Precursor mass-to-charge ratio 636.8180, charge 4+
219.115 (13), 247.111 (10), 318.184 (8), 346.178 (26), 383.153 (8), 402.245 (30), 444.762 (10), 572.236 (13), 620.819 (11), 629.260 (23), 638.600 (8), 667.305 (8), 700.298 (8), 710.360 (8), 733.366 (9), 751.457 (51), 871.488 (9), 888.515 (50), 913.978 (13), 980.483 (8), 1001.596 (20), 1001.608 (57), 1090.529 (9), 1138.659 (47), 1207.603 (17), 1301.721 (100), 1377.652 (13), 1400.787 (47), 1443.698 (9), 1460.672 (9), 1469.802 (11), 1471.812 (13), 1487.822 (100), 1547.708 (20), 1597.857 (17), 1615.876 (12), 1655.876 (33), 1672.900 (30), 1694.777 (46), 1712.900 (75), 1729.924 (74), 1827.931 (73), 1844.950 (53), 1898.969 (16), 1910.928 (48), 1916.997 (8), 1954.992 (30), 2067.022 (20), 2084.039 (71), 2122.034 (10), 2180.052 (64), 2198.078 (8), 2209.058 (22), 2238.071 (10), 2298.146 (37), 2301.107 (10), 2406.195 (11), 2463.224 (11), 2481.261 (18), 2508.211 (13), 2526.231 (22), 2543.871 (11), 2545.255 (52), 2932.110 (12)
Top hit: M[+15.9949]VVN[-17.0265]EGADGGQSVYHIHLHVLGGR, probability 70%
Assigned peaks:
219.115 13 a2+
247.111 10 b2+
318.184 8 a3+
346.178 26 b3+
383.153 8 int VN[-17.0265]EG
402.245 30 y4+
444.762 10 y8++
572.236 13 b5+
620.819 11 p-CH4SO++++
629.260 23 b6+
638.600 8 unknown
667.305 8 unknown
700.298 8 b7+
710.360 8 unknown
733.366 9 unknown
751.457 51 y7+
871.488 9 y8-NH3+
888.515 50 y8+
913.978 13 y17-H2O++
980.483 8 unknown
1001.596 20 y9+
1001.608 57 unknown
1090.529 9 unknown
1138.659 47 y10+
1207.603 17 unknown
1301.721 100 y11+
1377.652 13 unknown
1400.787 47 y12+
1443.698 9 unknown
1460.672 9 unknown
1469.802 11 y13-H2O+
1471.812 13 unknown
1487.822 100 y13+
1547.708 20 unknown
1597.857 17 y14-H2O+
1615.876 12 y14+
1655.876 33 y15-NH3+
1672.900 30 y15+
1694.777 46 unknown
1712.900 75 y16-NH3+
1729.924 74 y16+
1827.931 73 y17-NH3+
1844.950 53 y17+
1898.969 16 y18-NH3+
1910.928 48 unknown
1916.997 8 unknown
1954.992 30 y19-H2O+
2067.022 20 unknown
2084.039 71 y20-H2O+
2122.034 10 unknown
2180.052 64 unknown
2198.078 8 unknown
2209.058 22 unknown
2238.071 10 b21-H2O+
2298.146 37 y22+
2301.107 10 unknown
2406.195 11 unknown
2463.224 11 unknown
2481.261 18 unknown
2508.211 13 unknown
2526.231 22 unknown
2543.871 11 unknown
2545.255 52 unknown
2932.110 12 unknown

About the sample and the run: Species: Mus musculus. Sample conditions: treatment: proximity-dependent biotinylation of Lima1 interactors; extract: anti-biotin antibody enrichment of biotinylated peptides. The digest was prepared with trypsin. Spectra were acquired on timsTOF Pro. Multiply charged fragments may be listed at their singly charged m/z, since the data were charge-deconvoluted.